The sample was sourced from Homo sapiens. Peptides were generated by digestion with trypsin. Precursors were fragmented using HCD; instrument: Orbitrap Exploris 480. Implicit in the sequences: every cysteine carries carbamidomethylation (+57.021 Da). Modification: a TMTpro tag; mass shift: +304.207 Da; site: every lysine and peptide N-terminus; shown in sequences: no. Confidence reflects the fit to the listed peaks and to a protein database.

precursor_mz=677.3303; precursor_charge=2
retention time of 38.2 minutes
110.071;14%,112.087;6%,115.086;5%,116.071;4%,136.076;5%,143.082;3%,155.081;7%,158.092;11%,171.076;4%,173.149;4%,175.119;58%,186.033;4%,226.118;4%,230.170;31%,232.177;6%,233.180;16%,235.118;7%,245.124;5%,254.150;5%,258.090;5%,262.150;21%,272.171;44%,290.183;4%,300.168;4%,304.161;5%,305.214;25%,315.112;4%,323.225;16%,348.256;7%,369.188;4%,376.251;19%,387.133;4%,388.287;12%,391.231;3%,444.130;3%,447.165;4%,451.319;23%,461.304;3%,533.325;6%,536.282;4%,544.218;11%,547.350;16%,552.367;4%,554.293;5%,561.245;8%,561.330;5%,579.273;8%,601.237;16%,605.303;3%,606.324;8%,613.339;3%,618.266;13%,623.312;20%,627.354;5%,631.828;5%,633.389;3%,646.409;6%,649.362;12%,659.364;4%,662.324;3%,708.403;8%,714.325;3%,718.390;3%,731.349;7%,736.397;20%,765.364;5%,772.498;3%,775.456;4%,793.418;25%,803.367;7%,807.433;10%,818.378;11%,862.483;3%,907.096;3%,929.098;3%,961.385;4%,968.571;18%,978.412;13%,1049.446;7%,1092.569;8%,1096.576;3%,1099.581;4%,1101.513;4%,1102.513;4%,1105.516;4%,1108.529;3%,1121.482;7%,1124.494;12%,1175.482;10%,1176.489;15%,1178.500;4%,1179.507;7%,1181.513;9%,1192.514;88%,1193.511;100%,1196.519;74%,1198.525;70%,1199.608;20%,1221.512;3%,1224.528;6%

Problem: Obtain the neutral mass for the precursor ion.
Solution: It is 1352.646 Da, since (m/z − 1.00728) × 2 gives that value.

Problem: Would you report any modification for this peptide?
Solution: No, none.

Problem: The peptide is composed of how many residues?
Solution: A total of 9 residues.

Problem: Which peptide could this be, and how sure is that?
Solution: ACSLGPCER (0.99)

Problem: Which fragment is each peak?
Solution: y1 = 175.119; y2 = 304.161; y4 = 561.245; y5 = 618.266; y6 = 731.349; y7 = 818.378; y8 = 978.412; b1 = 376.251; b2 = 536.282; b3 = 623.312; b4 = 736.397; b5 = 793.418; y1-17 = 158.092; y3-17 = 447.165; y4-17 = 544.218; y5-17 = 601.237; y6-17 = 714.325; y8-17 = 961.385; b3-18 = 605.303; b4-18 = 718.390; a1 = 348.256; a4 = 708.403; int GPC = 315.112; int PCE = 387.133; Imm-R-17 = 112.087; cleaved tag = 305.214